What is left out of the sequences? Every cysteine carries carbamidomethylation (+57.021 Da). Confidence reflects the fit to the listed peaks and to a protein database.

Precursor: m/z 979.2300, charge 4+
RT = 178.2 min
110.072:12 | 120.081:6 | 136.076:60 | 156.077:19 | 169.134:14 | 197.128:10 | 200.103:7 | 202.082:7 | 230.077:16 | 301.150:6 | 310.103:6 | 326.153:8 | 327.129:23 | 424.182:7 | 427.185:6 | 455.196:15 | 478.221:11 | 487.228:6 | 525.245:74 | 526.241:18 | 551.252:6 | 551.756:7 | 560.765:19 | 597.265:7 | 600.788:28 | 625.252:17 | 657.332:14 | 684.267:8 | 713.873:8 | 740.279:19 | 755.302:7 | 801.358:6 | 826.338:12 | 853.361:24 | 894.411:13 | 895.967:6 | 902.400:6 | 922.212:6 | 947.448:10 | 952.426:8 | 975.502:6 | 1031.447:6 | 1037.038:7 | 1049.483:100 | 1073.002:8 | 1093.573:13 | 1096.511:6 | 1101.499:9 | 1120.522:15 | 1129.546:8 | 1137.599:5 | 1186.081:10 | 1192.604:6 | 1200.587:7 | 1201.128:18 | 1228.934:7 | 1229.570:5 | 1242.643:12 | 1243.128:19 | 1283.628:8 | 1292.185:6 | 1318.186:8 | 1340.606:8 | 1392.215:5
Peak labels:
mz,ion
156.077,y1+
625.252,y5+
740.279,y6+
853.361,y7+
427.185,y7++
952.426,y8+
1049.483,y9+
525.245,y9++
1120.522,y10+
560.765,y10++
1340.606,y12+
947.448,y18++
1073.002,y20++
1129.546,y21++
1186.081,y22++
230.077,b2+
327.129,b3+
424.182,b4+
684.267,b6+
755.302,b7+
826.338,b8+
551.756,y10-H2O++
310.103,b3-NH3+
1243.128,b24-NH3++
202.082,a2+
169.134,int. PV-CO
197.128,int. PV
200.103,int. AQ
301.150,int. TAQ
326.153,int. PPM
455.196,int. PPME
110.072,immonium H
120.081,immonium F
136.076,immonium Y
Rank 1: NDPPMEAAGFTAQVIILNHPGQISAGYAPVLDCHTAH as its M+1 isotope (0.90)
Theoretical neutral mass: 3911.8723 Da
Intensity explained: 69%
Protein's organism: Homo sapiens
Observed mass: 3912.891 Da (M+1 peak)

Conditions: The sample under study is from Homo sapiens. Fragmentation was done with HCD.